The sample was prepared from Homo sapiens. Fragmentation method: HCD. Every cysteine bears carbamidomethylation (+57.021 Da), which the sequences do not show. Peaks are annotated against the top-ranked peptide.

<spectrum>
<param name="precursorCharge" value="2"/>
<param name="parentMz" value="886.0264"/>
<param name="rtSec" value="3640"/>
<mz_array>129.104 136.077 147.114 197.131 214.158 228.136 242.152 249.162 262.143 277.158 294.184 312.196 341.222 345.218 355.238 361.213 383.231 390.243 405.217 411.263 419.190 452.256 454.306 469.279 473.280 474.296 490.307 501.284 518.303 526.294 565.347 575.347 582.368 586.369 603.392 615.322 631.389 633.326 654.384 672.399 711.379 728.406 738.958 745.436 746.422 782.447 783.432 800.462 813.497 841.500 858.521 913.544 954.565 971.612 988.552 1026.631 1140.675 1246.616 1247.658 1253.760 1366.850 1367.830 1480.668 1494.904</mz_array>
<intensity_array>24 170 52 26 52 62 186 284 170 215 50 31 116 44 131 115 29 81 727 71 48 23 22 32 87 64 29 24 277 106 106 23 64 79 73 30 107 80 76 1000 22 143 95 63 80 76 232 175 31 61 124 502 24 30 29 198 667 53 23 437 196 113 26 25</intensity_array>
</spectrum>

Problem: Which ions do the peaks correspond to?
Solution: 129.104 (y1-H2O); 136.077 (immonium Y); 147.114 (y1); 214.158 (internal-LQ-CO); 228.136 (internal-LN); 242.152 (internal-LQ); 249.162 (a2); 262.143 (y2); 277.158 (b2); 294.184 (internal-PTL-H2O); 312.196 (internal-PTL); 341.222 (internal-LLN); 355.238 (internal-LQL); 361.213 (y3); 405.217 (b3); 411.263 (internal-PTLV); 454.306 (internal-LLNL); 469.279 (internal-QLLN); 474.296 (y4); 490.307 (a4); 518.303 (b4); 526.294 (internal-PTLVD); 575.347 (y5); 603.392 (a5); 631.389 (b5); 654.384 (y6-H2O); 672.399 (y6); 728.406 (b6-NH3); 738.958 (y13-H2O^2+); 745.436 (b6); 782.447 (y7-H2O); 783.432 (y7-NH3); 800.462 (y7); 858.521 (b7); 913.544 (y8); 971.612 (b8); 1026.631 (y9); 1140.675 (y10); 1253.760 (y11); 1366.850 (y12); 1494.904 (y13)

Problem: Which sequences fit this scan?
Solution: YLQLLNLLQPTLVDK (confidence 0.99)